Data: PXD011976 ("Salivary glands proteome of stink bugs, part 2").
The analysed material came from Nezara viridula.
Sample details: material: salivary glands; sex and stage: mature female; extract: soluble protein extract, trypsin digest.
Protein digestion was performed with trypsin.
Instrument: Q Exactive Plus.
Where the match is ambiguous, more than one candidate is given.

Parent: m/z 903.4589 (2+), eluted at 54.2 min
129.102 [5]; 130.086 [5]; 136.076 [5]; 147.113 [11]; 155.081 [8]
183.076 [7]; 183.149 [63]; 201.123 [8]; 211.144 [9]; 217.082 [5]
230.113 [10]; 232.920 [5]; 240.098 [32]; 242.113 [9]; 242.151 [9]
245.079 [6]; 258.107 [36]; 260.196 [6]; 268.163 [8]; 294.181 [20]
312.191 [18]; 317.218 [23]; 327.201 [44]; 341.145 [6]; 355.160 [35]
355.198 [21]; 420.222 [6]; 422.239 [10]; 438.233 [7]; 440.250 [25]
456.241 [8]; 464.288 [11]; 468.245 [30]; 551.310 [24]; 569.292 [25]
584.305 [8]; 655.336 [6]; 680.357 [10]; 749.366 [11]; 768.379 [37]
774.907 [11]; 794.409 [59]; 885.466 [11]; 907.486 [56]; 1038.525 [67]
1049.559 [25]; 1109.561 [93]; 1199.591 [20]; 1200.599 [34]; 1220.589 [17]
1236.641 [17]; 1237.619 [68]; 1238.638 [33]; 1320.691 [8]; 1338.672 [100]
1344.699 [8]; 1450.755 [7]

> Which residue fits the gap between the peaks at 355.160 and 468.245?
The gap amounts to 113.085; the matching residue is leucine or isoleucine (L/I) at residue mass 113.084.

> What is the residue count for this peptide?
Number of residues: 17.

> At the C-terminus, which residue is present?
Residue: lysine (K).

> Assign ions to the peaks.
147.113 (y1 +K) | 260.196 (y2 +L) | 317.218 (y3 +G) | 464.288 (y4 +F) | 680.357 (y6 +ES) | 794.409 (y7 +N) | 907.486 (y8 +I) | 1038.525 (y9 +M) | 1109.561 (y10 +A) | 1237.619 (y11 +Q) | 1338.672 (y12 +T) | 774.907 (y14++ +PI) | 258.107 (b3 +(ac)-ASG) | 355.160 (b4 +P) | 468.245 (b5 +I) | 569.292 (b6 +T) | 768.379 (b8 +QA) | 129.102 (y1-H2O) | 130.086 (y1-NH3) | 1220.589 (y11-NH3) | 183.076 (b2-H2O) | 240.098 (b3-H2O) | 230.113 (a3) | 440.250 (a5) | 155.081 (int. GP) | 183.149 (int. PI-CO) | 211.144 (int. PI) | 217.082 (int. ES) | 242.113 (int. SGP) | 268.163 (int. GPI) | 294.181 (int. PIT-H2O) | 312.191 (int. PIT) | 355.198 (int. SGPI)

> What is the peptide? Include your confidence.
(ac)-ASGPITQAMINESFGLK - confident

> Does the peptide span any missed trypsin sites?
It has none.

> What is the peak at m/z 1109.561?
m/z 1109.561: y10, the last 10 residues (AMINESFGLK), charge 1+.